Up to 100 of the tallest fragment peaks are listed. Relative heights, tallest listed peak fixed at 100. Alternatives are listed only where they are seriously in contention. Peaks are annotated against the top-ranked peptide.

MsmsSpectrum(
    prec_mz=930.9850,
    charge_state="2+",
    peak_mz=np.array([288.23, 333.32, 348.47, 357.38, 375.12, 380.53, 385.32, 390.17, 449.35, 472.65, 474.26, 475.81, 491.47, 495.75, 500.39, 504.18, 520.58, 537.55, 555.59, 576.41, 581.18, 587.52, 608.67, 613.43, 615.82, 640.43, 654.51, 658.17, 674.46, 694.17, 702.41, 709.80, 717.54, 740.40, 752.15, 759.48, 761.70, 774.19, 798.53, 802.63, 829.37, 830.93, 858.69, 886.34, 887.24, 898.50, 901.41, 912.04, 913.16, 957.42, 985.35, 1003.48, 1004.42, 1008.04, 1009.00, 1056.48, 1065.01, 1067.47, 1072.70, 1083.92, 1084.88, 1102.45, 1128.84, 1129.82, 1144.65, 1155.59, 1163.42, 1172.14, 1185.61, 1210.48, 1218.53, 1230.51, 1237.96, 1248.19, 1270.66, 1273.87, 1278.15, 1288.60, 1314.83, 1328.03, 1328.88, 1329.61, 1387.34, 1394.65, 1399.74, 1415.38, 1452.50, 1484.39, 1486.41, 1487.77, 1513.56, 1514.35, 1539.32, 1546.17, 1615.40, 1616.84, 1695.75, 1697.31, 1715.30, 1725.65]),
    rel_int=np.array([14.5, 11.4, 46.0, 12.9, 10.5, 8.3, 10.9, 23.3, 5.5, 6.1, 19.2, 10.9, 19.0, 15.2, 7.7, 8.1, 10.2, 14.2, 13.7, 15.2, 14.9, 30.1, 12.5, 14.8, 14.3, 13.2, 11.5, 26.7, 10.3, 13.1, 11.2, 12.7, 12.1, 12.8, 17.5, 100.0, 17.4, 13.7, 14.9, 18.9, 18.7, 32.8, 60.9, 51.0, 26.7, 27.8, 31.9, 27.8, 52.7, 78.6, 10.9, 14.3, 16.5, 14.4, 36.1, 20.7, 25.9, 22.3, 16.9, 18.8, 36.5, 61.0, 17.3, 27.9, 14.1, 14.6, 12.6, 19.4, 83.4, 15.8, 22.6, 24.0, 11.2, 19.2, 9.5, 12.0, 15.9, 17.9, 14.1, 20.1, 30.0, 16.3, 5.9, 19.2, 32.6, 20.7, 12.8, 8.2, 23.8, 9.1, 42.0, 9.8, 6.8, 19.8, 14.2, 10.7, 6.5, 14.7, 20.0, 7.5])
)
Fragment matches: 375.12 [y3 +EVK]; 474.26 [y4 +V]; 587.52 [y5 +L]; 702.41 [y6 +D]; 759.48 [y7 +G]; 858.69 [y8 +V]; 957.42 [y9 +V]; 1056.48 [y10 +V]; 1185.61 [y11 +E]; 1328.88 [y12 +E[Methyl]]; 1399.74 [y13 +A]; 1513.56 [y14 +N]; 1003.48 [b9]; 1102.45 [b10 +V]; 1695.75 [y16-H2O]; 658.17 [b6-H2O]; 886.34 [b8-H2O]; 985.35 [b9-H2O]; 887.24 [b8-H2O isotope]
Leading candidate: M[Oxidation]SINAE[Methyl]EVVVGDLVEVK (0.85)
Modified residues: oxidation on M1 and methylation on E6
Elemental formula: C80H137N19O29S
Error: +0.2 ppm
Cleavages seen: 12 of 16
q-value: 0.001
From protein: Sodium/potassium-transporting ATPase subunit alpha-1 (ATP1A1, P05023)
Location: 178-194
Organism: Homo sapiens

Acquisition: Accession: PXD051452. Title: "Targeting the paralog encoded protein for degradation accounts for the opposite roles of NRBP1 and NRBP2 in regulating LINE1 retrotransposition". Organism of origin: Homo sapiens. Sample conditions: strain: MCF-7; material: cells; extract: immunoprecipitate, in-gel trypsin digest. The peptides come from proteins digested with trypsin. Fragment masses are of low resolution, good to about 0.5 m/z.